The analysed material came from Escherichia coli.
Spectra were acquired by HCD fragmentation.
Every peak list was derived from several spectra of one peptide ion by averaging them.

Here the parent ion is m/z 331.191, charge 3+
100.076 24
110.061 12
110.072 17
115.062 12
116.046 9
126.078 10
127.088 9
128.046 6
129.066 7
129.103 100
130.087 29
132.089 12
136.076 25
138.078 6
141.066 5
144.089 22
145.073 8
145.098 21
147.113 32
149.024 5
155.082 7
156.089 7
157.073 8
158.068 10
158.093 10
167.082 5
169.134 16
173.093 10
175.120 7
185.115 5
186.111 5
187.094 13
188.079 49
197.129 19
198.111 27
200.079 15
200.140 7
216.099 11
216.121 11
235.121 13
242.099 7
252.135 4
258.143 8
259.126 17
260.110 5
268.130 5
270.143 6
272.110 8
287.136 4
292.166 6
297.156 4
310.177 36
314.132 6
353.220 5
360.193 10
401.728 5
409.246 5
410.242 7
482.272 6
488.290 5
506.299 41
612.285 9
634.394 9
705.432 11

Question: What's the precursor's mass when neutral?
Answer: 990.551 Da, i.e. (m/z − 1.00728) × 3.

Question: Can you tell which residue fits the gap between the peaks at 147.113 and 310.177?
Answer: Subtraction gives 163.064, which matches the residue mass of tyrosine (Y) (163.063).

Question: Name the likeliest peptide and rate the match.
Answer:
- ATNAKPVYK - firm, 99%

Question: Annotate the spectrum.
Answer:
  129.103 y1-H2O
  130.087 y1-NH3
  136.076 imm(Y)
  145.098 a2
  147.113 y1
  155.082 b2-H2O
  173.093 b2
  287.136 b3
  292.166 b6^2
  310.177 y2
  353.220 y6^2
  360.193 int PVY
  401.728 y7-NH3^2
  409.246 y3
  410.242 y7^2
  488.290 y4-H2O
  506.299 y4
  634.394 y5
  705.432 y6

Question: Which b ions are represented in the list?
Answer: b2, b3 and b6.

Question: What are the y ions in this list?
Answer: y1, y2, y3, y4, y5, y6 and y7.